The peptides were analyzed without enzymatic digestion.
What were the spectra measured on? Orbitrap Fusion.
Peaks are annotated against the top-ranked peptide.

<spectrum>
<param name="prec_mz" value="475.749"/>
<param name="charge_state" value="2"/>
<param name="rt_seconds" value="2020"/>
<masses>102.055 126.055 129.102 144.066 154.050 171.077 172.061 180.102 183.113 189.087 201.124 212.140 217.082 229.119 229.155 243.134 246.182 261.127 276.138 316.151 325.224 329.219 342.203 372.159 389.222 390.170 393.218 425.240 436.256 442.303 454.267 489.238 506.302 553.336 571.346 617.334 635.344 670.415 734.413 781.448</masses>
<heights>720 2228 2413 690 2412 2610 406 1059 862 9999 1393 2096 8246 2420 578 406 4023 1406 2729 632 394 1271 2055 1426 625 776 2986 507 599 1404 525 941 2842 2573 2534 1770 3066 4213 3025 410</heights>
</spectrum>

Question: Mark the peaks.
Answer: {"y2": 246.182, "y3": 393.218, "y4": 506.302, "y5": 635.344, "y6": 734.413, "b2": 217.082, "b3": 316.151, "y2-NH3": 229.155, "y3-CH4SO": 329.219, "y4-CH4SO": 442.303, "y5-CH4SO": 571.346, "y5-H2O": 617.334, "y6-CH4SO": 670.415, "a2": 189.087, "internal EV-CO": 201.124, "internal EV": 229.119, "internal EL": 243.134, "internal LM[Oxidation]": 261.127, "internal M[Oxidation]K": 276.138, "internal VEL": 342.203, "internal ELM[Oxidation]-H2O": 372.159, "internal LM[Oxidation]K": 389.222, "internal ELM[Oxidation]": 390.170, "internal VELM[Oxidation]": 489.238, "immonium E": 102.055}

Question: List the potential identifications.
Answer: SEVELM[Oxidation]KV
Chance of being right: 99%
Other candidates: n/a

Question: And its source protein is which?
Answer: Ornithine decarboxylase (ODC1, P11926), residues 135 to 142.

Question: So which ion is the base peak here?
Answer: m/z 189.087, ion a2, the first 2 residues (SE), charge 1+, minus CO.